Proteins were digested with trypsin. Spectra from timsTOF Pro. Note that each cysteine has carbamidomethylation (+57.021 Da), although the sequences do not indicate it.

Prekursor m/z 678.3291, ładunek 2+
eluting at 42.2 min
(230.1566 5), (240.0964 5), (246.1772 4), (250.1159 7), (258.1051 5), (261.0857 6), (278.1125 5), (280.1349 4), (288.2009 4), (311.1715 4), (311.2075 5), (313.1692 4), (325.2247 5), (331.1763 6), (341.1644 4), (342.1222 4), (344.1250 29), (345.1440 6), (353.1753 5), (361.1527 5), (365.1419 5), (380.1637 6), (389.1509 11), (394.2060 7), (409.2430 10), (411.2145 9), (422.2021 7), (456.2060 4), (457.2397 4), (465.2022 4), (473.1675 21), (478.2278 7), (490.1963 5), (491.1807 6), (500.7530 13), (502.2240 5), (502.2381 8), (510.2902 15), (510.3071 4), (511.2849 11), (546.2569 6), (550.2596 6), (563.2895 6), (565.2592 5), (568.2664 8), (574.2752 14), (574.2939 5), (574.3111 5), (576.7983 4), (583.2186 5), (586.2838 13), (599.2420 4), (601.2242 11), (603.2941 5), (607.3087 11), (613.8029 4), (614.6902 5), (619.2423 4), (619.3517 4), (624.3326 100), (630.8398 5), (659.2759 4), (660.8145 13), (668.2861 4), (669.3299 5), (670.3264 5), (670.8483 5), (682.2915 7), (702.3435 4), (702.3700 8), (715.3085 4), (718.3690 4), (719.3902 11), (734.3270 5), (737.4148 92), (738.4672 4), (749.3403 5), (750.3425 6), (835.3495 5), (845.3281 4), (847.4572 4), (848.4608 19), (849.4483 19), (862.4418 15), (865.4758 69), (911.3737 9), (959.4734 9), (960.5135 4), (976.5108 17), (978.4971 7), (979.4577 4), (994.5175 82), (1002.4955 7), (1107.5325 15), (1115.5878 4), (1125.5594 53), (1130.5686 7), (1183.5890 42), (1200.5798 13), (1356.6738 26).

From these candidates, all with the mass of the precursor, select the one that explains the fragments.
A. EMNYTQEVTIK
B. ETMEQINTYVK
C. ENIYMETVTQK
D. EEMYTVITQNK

It is B, ETMEQINTYVK. Ion types: b and y; matched: 2 for A, 12 for B, 1 for C and 1 for D.

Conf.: 99%
Ion assignments: internal-EQ-18 240.10, y(2) 246.18, internal-EQ 258.11, b(3)-18 344.13, internal-MEQ 389.15, y(3) 409.24, internal-QINT 457.24, b(4)-18 473.17, internal-NTYV 478.23, internal-TMEQ 490.20, b(4) 491.18, y(4) 510.29, y(9)^2+ 563.29, b(5)-18 601.22, y(5)-17 607.31, y(10)^2+ 613.80, b(5) 619.24, y(5) 624.33, p-18^2+ 669.33, y(6) 737.41, y(7)-18 847.46, y(7)-17 848.46, y(7) 865.48, y(8)-18 976.51, y(8) 994.52, y(9)-18 1107.53, y(9) 1125.56